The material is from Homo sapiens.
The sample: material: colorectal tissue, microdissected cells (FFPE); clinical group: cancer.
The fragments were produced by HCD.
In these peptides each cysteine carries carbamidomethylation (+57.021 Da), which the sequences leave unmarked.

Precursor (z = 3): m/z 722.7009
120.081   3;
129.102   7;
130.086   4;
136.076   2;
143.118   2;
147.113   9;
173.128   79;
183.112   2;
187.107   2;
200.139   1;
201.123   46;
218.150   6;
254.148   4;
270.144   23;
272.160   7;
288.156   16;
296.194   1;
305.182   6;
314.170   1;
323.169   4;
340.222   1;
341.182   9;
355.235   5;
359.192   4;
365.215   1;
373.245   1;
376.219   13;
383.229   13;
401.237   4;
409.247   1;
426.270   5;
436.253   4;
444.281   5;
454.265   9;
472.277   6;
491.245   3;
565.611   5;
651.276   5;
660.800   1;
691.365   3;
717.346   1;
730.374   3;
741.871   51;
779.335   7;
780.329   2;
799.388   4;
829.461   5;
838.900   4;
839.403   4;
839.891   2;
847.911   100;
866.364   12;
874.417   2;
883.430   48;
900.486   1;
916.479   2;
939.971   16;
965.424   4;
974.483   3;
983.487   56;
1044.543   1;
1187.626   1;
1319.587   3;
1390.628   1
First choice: SLSLAPDTRLFVSGACDASAK
Match confidence: almost certain
Other contenders: none close
Mods: only the fixed ones
Share of listed intensity explained: 89%
Bonds covered: 14 of 20
Organism: Homo sapiens
Measured neutral mass: 2165.081 Da
Assigned peaks: 847.911 = y16++, 173.128 = a2, 983.487 = y19++, 741.871 = y14++, 883.430 = y17++, 201.123 = b2, 270.144 = b3-H2O, 939.971 = y18++, 288.156 = b3, 383.229 = b4-H2O, 376.219 = y4, 866.364 = y9, 147.113 = y1, 454.265 = b5-H2O, 779.335 = y8, 129.102 = y1-H2O, 272.160 = internal-SLA, 305.182 = y3, 218.150 = y2, 472.277 = b5, 444.281 = a5, 651.276 = y6, 799.388 = y15++, 839.403 = y16-NH3++, 359.192 = y4-NH3, 254.148 = internal-SLA-H2O, 838.900 = y16-H2O++, 401.237 = b4, 130.086 = y1-NH3, 120.081 = imm(F), 974.483 = y19-H2O++, 491.245 = y5, 874.417 = y17-H2O++, 183.112 = b2-H2O, 187.107 = internal-VS, 373.245 = a4, 200.139 = y2-H2O